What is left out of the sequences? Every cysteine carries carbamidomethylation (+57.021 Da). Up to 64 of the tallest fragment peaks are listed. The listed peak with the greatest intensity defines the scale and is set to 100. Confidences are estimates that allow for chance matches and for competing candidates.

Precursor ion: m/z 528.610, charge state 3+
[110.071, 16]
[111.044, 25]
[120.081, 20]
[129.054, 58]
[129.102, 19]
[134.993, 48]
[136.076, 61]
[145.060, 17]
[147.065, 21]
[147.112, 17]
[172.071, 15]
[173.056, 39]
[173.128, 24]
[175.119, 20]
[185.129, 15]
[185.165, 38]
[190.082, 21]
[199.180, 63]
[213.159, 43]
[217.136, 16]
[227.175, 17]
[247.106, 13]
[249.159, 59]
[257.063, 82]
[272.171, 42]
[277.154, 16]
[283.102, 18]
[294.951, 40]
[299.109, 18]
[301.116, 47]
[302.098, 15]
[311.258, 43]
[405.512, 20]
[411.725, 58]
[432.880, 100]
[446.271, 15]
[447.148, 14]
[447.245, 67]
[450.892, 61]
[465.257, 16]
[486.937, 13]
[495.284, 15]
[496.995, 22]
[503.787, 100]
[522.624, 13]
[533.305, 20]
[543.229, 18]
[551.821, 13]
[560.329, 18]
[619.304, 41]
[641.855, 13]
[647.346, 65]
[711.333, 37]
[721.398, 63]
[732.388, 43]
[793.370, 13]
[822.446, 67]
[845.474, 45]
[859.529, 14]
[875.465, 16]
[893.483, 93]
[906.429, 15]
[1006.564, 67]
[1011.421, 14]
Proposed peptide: DGQYILATGTYKPR selected as M+1 - strong, 85%
PTMs: none
Calculated monoisotopic mass: 1581.8151 Da
Organism: Homo sapiens
Residues whose order the peaks leave open: D1-G2, G9-K12
Peaks accounted for: 136.076 -> Imm-Y, 145.060 -> a2+, 173.056 -> b2+, 175.119 -> y1+, 185.129 -> internal LA, 199.180 -> internal IL-CO, 227.175 -> internal IL, 249.159 -> internal YI-CO, 272.171 -> y2+, 277.154 -> internal YI, 283.102 -> b3-H2O+, 301.116 -> b3+, 411.725 -> y7++, 447.148 -> b4-NH3+, 447.245 -> y8++, 503.787 -> y9++, 551.821 -> y10-NH3++, 560.329 -> y10++, 641.855 -> y11++, 647.346 -> y5-NH3+, 721.398 -> y6+, 822.446 -> y7+, 875.465 -> y8-H2O+, 893.483 -> y8+, 1006.564 -> y9+

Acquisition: Species: Homo sapiens. Protease: trypsin. Note that fragmentation was by HCD.